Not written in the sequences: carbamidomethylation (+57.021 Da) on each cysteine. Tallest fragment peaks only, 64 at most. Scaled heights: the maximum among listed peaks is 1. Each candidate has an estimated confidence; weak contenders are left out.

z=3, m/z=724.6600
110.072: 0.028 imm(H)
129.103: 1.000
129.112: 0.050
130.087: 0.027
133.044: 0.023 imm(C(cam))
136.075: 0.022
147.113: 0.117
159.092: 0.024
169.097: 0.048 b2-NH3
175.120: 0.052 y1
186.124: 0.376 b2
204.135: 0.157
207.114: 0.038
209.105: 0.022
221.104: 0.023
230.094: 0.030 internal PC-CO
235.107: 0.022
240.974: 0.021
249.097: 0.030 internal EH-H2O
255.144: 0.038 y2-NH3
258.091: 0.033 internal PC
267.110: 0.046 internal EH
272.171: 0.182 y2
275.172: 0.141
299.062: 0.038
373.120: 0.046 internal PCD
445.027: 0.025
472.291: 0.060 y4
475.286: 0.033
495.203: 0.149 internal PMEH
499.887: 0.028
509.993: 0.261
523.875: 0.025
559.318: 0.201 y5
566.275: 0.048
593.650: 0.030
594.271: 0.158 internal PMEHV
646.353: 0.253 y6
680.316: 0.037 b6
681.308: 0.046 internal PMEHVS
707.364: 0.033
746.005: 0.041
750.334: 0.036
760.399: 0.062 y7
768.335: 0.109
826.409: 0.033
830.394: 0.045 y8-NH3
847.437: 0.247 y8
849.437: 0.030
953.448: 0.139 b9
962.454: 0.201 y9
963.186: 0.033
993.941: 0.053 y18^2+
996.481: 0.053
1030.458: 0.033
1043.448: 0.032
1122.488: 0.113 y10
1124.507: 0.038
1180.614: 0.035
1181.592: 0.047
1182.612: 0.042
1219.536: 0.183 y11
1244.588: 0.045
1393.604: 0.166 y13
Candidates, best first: {"GKPMEHVSSPCDSNSSSLPR": 0.90}
Mods: only the fixed ones
Theoretical neutral mass: 2170.9736 Da
Precursor mass error: -7.1 ppm
Share of listed intensity explained: 52%
Bonds covered: 13 of 19
Protein: PWWP domain-containing DNA repair factor 3A (PWWP3A, Q2TAK8)
Protein's organism: Homo sapiens
Precursor neutral mass: 2170.958 Da
Stretches of unproven order: G1-K2, P3-H6, S17-L18

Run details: The analysed material came from Homo sapiens. Sample details: strain: HEK293T; material: cells; method: Q Exactive, data-dependent MS/MS. Proteolysis was carried out with trypsin. Which fragmentation method? HCD.